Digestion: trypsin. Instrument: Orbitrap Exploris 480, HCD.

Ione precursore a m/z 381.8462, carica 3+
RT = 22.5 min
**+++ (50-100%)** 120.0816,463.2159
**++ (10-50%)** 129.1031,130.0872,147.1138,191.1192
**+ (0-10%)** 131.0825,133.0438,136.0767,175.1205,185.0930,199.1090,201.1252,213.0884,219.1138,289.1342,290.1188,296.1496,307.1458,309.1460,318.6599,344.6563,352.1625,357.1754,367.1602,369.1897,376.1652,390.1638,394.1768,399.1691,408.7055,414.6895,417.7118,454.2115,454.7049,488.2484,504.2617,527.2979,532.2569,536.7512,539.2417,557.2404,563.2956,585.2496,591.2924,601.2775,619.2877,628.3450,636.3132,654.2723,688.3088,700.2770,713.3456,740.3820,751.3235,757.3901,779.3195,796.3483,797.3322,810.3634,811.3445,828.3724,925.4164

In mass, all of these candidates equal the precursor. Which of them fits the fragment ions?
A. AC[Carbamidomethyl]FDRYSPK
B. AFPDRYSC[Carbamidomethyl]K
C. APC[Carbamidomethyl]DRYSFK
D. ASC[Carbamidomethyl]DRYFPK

B = AFPDRYSC[Carbamidomethyl]K. b and y ions matched: 2 for A, 12 for B, 2 for C and 2 for D.

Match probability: 0.99
Labelled peaks: y1 +K 147.1138, y2 +C[Carbamidomethyl] 307.1458, y3 +S 394.1768, y4 +Y 557.2404, y5 +R 713.3456, y5 2+ 357.1754, y6 +D 828.3724, y6 2+ 414.6895, y7 +P 925.4164, y7 2+ 463.2159, y7 3+ 309.1460, y8 2+ +F 536.7512, b2 +AF 219.1138, y1-H2O 129.1031, y1-NH3 130.0872, y2-H2O 289.1342, y2-NH3 290.1188, y3-H2O 376.1652, y6-H2O 810.3634, y6-NH3 811.3445, y7-H2O 2+ 454.2115, y7-NH3 2+ 454.7049, a2 191.1192, internal PD-CO 185.0930, internal PD 213.0884, internal PDR 369.1897, internal PDRY 532.2569, internal PDRYS 619.2877, internal PDRYSC[Carbamidomethyl] 779.3195, imm. F 120.0816, imm. C(cam) 133.0438, imm. Y 136.0767